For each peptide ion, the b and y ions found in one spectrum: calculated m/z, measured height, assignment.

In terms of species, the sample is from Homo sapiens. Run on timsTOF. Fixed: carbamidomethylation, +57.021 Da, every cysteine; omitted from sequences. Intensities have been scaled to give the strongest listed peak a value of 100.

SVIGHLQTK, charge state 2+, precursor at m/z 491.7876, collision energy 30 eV
[248.160,17] <y2>
[300.192,17] <b3>
[376.219,24] <y3>
[489.303,38] <y4>
[494.272,8] <b5>
[607.356,19] <b6>
[626.362,35] <y5>
[683.383,100] <y6>
[735.415,17] <b7>
[796.468,59] <y7>
[836.462,13] <b8>
[895.536,7] <y8>

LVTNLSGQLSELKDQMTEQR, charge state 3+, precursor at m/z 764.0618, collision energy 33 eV
[213.160,21] <b2>
[303.178,12] <y2>
[314.207,24] <b3>
[428.250,27] <b4>
[432.220,24] <y3>
[518.248,59] <y8++>
[533.268,35] <y4>
[541.334,55] <b5>
[574.790,26] <y9++>
[628.366,30] <b6>
[639.311,16] <y10++>
[664.308,28] <y5>
[682.827,52] <y11++>
[739.369,30] <y12++>
[792.367,13] <y6>
[813.446,13] <b8>
[831.909,94] <y14++>
[875.425,100] <y15++>
[879.459,35] <b16++>
[907.394,21] <y7>
[931.967,46] <y16++>
[988.989,57] <y17++>
[1035.489,33] <y8>
[1039.513,91] <y18++>
[1089.047,37] <y19++>
[1142.605,19] <b11>
[1255.689,15] <b12>
[1364.647,14] <y11>

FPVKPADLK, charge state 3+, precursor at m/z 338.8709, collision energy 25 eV
[260.197,39] <y2>
[446.261,100] <y4>
[543.314,32] <y5>
[671.409,42] <y6>
[770.477,28] <y7>

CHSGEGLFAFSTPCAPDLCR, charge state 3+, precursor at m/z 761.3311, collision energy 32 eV
[366.179,28] <y6++>
[385.129,24] <b3>
[444.687,42] <b8++>
[446.194,13] <y7++>
[448.234,19] <y3>
[480.206,22] <b9++>
[494.721,41] <y8++>
[545.244,25] <y9++>
[553.740,85] <b10++>
[563.261,24] <y4>
[588.760,38] <y10++>
[597.256,100] <b11++>
[628.214,22] <b6>
[647.780,29] <b12++>
[660.313,55] <y5>
[662.295,21] <y11++>
[731.350,34] <y6>
[741.298,13] <b7>
[776.321,28] <b14++>
[860.366,15] <b16++>
[888.367,22] <b8>
[891.381,18] <y7>
[917.880,58] <b17++>
[949.432,12] <y17++>
[959.404,39] <b9>
[988.434,74] <y8>
[1089.482,26] <y9>
[1106.472,31] <b10>
[1176.514,12] <y10>
[1193.504,25] <b11>
[1294.552,29] <b12>
[1541.688,15] <y13>

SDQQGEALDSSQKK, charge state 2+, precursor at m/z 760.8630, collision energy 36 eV
[275.208,100] <y2>
[331.125,35] <b3>
[459.183,37] <b4>
[490.298,35] <y4>
[516.205,29] <b5>
[577.330,29] <y5>
[692.357,29] <y6>
[716.285,37] <b7>
[805.441,53] <y7>
[829.369,19] <b8>
[876.479,41] <y8>
[944.396,30] <b9>
[1005.521,22] <y9>
[1062.543,27] <y10>
[1190.601,70] <y11>
[1318.660,35] <y12>